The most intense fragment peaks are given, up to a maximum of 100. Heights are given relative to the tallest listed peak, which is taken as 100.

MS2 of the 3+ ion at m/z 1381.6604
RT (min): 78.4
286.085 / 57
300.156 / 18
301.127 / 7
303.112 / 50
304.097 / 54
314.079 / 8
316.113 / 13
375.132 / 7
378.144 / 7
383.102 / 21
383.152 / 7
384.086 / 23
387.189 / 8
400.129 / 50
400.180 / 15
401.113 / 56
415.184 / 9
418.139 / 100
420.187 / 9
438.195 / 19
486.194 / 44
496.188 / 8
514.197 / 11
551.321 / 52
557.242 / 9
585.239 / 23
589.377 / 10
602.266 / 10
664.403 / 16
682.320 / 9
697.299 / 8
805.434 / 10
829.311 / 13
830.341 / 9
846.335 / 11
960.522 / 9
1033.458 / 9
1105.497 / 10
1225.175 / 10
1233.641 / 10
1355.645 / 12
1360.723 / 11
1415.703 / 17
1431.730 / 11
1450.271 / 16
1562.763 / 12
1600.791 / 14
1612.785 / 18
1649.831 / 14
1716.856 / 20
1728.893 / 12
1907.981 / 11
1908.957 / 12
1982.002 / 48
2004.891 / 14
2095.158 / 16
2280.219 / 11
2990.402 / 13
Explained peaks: y5 (551.321), y6 (664.403), y11 (1360.723), y16 (1982.002), b3 (303.112), b4 (418.139), b6 (602.266), b8 (846.335), y27-NH3++ (1562.763), b3-NH3 (286.085), b4-H2O (400.129), b4-NH3 (401.113), b5-NH3 (514.197), b6-NH3 (585.239), b8-NH3 (829.311), DLA internal (300.156), NW internal (301.127), GMD internal (304.097), ADE internal (316.113), DLAD internal (415.184)
Peptide call: NGMDLADEVGDETTGDMLLAIHQNIEKHNWMLKAYLG, probability 90%
Elemental formula: C179H280N48O59S3
Theoretical neutral mass: 4141.9547 Da
Explained intensity: 56%
Bonds covered: 8 of 36
Stretches of unproven order: N1-M3, L5-A6, D7-E8, V9-I21, H22-E26, K27-M31, K33-G37

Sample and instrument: Conditions of this sample: organism: Bacillus sp. Protease for the digest: trypsin.